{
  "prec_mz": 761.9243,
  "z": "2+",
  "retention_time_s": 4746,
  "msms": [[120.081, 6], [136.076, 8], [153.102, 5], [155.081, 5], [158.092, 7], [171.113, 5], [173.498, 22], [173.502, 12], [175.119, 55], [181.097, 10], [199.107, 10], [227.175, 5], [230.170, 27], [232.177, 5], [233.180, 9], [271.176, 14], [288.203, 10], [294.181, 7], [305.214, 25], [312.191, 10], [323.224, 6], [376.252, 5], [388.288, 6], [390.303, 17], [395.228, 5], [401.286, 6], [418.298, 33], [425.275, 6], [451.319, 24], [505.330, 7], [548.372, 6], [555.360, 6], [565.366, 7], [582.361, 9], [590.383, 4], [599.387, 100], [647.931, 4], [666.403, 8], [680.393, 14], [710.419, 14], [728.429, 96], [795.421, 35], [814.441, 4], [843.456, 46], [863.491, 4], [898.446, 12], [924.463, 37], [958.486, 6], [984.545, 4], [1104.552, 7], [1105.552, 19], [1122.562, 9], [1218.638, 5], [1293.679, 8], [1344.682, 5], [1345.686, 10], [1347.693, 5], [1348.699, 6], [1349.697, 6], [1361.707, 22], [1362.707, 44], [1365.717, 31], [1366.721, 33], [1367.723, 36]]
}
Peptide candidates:
  [+304.2071]-LFDDEPTIIR	high
PTMs: a TMTpro tag on the N-terminus
Error: -1.5 ppm
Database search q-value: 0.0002
Order taken from the database: P6-T7
Fragment assignments:
ion	m/z
y5	599.387
y6	728.429
y1	175.119
y7	843.456
b5	924.463
b4	795.421
b1	418.298
whole tag	305.214
y9	1105.552
a1	390.303
y2-NH3	271.176
b3	680.393
y6-H2O	710.419
internal PT	199.107
y2	288.203
internal PTI	312.191
internal PT-H2O	181.097
b7	1122.562
y5-NH3	582.361
b2	565.366
internal PTI-H2O	294.181
y1-NH3	158.092
b7-H2O	1104.552
immonium F	120.081
y3	401.286
y8	958.486
internal PTII	425.275
internal PT-CO	171.113
internal II	227.175

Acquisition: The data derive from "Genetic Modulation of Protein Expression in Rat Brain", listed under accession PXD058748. Organism(s): Rattus norvegicus. Recorded for this sample: material: whole brain. The protease used was trypsin. Run on Orbitrap Fusion, fragmented with HCD.